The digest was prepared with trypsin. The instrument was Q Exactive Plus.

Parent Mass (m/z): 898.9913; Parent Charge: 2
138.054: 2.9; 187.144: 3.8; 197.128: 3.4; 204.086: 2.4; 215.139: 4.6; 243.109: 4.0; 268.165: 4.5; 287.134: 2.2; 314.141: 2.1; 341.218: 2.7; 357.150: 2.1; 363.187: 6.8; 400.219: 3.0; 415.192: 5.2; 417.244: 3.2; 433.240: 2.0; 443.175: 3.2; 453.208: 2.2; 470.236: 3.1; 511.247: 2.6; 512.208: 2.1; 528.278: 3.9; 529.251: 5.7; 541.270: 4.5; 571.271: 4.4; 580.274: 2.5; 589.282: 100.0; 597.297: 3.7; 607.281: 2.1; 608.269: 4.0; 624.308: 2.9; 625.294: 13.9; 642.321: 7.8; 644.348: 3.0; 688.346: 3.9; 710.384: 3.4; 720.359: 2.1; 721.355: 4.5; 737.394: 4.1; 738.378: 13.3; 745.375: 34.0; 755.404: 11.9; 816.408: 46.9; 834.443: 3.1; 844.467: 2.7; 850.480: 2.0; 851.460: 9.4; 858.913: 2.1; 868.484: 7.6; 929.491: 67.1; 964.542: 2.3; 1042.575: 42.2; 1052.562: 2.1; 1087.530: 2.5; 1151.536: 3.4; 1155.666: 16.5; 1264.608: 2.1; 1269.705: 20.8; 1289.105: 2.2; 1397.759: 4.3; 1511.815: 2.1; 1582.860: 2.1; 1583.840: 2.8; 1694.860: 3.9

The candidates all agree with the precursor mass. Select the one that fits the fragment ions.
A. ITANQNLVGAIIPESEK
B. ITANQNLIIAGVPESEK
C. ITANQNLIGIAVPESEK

B fits best.

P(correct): 0.99
Assignments: y5 at 589.282, y9 at 929.491, y8 at 816.408, y10 at 1042.575, y7 at 745.375, y12 at 1269.705, y11 at 1155.666, b6-NH3 at 625.294, b7-NH3 at 738.378, b7 at 755.404, b8-NH3 at 851.460, b6 at 642.321, b8 at 868.484, y3 at 363.187, TANQ internal at 415.192, b2 at 215.139, b3-H2O at 268.165, y5-H2O at 571.271, y13 at 1397.759, b7-H2O at 737.394, NQ internal at 243.109, b5 at 528.278, y6 at 688.346, a2 at 187.144, b2-H2O at 197.128, PESE internal at 443.175, NQNL internal at 470.236, b4 at 400.219, b6-H2O at 624.308, NLI internal at 341.218, b5-NH3 at 511.247, b9-NH3 at 964.542, TAN internal at 287.134, y14 at 1511.815, y15 at 1582.860, NQN internal at 357.150, b8-H2O at 850.480